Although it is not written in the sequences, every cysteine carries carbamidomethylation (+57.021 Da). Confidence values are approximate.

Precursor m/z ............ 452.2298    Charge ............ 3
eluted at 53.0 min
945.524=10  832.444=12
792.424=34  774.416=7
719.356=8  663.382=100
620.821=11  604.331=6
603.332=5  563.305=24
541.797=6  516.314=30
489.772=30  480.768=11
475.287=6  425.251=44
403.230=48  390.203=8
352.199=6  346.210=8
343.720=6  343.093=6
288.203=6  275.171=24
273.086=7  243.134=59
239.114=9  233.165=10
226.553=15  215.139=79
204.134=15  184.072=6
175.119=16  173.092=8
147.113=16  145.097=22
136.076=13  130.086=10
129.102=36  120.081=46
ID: NDFEYREILR (confidence 0.99)
Formula: C60H91N17O19
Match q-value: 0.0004
Protein's organism: Fervidobacterium pennivorans
Measured neutral mass: 1353.668 Da
Residues the ladder does not order: R6-I8
Identified fragments: immonium F = 120.081; immonium Y = 136.076; y1+ = 175.119; y2+ = 288.203; y5++ = 343.720; y6++ = 425.251; y7-H2O++ = 480.768; y7++ = 489.772; y8++ = 563.305; y9++ = 620.821

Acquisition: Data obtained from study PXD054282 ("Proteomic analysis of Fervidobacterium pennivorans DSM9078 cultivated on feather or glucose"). The specimen is from Fervidobacterium pennivorans DSM 9078. Sample details: strain: DSM 9078; genome: CP003260. The protease used was trypsin. Acquired on Orbitrap Exploris 480.